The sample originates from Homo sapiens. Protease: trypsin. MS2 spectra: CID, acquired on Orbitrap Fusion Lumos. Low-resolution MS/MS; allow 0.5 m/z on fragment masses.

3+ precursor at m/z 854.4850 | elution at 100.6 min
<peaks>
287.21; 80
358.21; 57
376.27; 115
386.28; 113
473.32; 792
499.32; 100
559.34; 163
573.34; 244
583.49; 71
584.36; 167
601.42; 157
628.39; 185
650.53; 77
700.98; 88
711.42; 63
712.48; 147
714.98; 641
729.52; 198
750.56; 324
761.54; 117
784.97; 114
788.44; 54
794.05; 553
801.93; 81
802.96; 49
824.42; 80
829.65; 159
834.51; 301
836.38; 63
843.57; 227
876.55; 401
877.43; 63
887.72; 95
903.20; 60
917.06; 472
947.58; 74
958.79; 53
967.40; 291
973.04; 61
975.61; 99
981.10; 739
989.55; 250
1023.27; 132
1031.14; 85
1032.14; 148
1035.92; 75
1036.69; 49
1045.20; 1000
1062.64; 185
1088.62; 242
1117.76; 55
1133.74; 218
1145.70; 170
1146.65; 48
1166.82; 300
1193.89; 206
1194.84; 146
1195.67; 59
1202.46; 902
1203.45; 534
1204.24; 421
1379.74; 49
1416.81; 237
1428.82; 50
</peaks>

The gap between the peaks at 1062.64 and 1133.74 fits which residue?
The gap amounts to 71.10; the matching residue is alanine (A) at residue mass 71.04.

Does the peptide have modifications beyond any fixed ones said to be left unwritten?
Yes, it carries a TMT 6/10/11-plex tag on the N-terminus, carbamidomethylation on C5, a TMT 6/10/11-plex tag on K6 and a TMT 6/10/11-plex tag on K17.

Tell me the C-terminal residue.
The residue is lysine (K).

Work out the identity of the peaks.
376.27 y1
473.32 y2
601.42 y3
729.52 y4
876.55 y5
975.61 y6
1062.64 y7
1133.74 y8
1416.81 y11
887.72 y12 2+
967.40 y13 2+
1032.14 y14 2+
1088.62 y15 2+
287.21 b1
386.28 b2
499.32 b3
628.39 b4
788.44 b5
1145.70 b6
573.34 b6 2+
650.53 b8 2+
1428.82 b9
714.98 b9 2+
750.56 b10 2+
794.05 b11 2+
843.57 b12 2+
917.06 b13 2+
981.10 b14 2+
1045.20 b15 2+
583.49 y3-H2O
584.36 y3-NH3
711.42 y4-H2O
712.48 y4-NH3
958.79 y13-H2O 2+
1023.27 y14-H2O 2+
784.97 b11-H2O 2+
834.51 b12-H2O 2+
1117.76 a6
877.43 y5 isotope
1146.65 b6 isotope

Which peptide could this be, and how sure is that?
(+229.16)-GVLEC(+57.02)K(+229.16)PGEASVFQQPK(+229.16), probability 99%

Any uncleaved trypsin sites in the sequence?
No, none.

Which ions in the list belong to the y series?
y1, y2, y3, y4, y5, y6, y7, y8, y11, y12, y13, y14 and y15.

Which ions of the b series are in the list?
b1, b2, b3, b4, b5, b6, b8, b9, b10, b11, b12, b13, b14 and b15.

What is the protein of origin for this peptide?
Exocyst complex component 2 (EXOC2, Q96KP1), residues 634 to 650.